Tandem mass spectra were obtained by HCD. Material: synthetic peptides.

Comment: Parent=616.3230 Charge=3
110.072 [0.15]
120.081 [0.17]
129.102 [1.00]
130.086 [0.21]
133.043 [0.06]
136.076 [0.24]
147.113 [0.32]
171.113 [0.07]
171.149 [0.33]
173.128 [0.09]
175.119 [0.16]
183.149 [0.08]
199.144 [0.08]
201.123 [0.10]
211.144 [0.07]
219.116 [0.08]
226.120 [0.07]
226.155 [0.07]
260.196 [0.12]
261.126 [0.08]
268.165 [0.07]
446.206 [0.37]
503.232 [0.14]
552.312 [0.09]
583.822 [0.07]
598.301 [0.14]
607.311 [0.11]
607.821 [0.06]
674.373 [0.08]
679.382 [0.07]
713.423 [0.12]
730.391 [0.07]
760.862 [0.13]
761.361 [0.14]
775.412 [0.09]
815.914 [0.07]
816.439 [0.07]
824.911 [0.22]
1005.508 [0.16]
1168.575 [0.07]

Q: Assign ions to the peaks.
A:
mz,ion
110.07,immonium H
129.10,y1-H2O
130.09,y1-NH3
136.08,immonium Y
147.11,y1
171.15,a2
199.14,b2
260.20,y2
674.37,y6
679.38,b7
760.86,y14^2
761.36,y14^2 M+1
775.41,y7
815.91,y15-H2O^2
824.91,y15^2
1005.51,y9
1168.58,y10

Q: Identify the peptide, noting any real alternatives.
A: VVKSAGHYTETAVDEIK
Est. probability: 99%

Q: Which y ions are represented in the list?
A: y1, y2, y6, y7, y9, y10, y14 and y15.

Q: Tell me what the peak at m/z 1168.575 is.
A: You are looking at y10 at m/z 1168.575, which corresponds to the last 10 residues (YTETAVDEIK), charge 1+.